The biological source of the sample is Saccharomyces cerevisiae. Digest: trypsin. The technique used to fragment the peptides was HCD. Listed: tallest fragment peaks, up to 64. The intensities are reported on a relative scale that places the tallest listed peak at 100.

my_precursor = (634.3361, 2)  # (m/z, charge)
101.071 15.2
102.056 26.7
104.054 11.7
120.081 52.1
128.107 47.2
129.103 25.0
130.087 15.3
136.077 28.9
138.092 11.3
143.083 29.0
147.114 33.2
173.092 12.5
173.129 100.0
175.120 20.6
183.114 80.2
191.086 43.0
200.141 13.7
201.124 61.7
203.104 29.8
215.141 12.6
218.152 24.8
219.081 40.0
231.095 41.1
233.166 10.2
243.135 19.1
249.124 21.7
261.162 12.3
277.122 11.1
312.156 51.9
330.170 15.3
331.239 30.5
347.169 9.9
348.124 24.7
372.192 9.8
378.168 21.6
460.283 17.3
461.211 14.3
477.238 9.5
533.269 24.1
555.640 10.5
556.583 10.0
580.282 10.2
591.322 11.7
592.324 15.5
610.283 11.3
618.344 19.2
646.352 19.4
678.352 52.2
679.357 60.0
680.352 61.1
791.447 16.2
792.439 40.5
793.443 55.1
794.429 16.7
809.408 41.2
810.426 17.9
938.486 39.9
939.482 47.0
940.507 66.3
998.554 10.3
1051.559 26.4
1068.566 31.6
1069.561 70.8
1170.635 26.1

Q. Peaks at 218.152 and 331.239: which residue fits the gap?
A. The peaks are 113.087 apart, matching leucine or isoleucine (L/I) with residue mass 113.084.

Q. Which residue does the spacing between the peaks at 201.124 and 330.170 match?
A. The two peaks differ by 129.046; this matches glutamate (E), residue mass 129.043.

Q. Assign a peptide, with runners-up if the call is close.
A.
1. VTEFLSMELAK: high

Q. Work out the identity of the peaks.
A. 102.06 = E immonium, 104.05 = M immonium, 120.08 = F immonium, 129.10 = y1-H2O, 130.09 = y1-NH3, 147.11 = y1, 173.13 = a2, 183.11 = b2-H2O, 200.14 = y2-H2O, 201.12 = b2, 218.15 = y2, 312.16 = b3-H2O, 330.17 = b3, 331.24 = y3, 348.12 = int(SME), 378.17 = int(TEF), 460.28 = y4, 461.21 = int(LSME), 477.24 = b4, 591.32 = y5, 678.35 = y6, 791.45 = y7, 938.49 = y8, 939.48 = y8 isotope

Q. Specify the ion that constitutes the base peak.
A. Identity of m/z 173.129: a2 - the first 2 residues (VT), charge 1+, minus CO.

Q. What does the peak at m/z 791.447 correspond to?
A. The peak at m/z 791.447 is y7: the last 7 residues (LSMELAK), charge 1+.

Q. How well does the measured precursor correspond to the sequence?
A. The theoretical value, m/z 634.3338, yields a relative error of +3.7 ppm.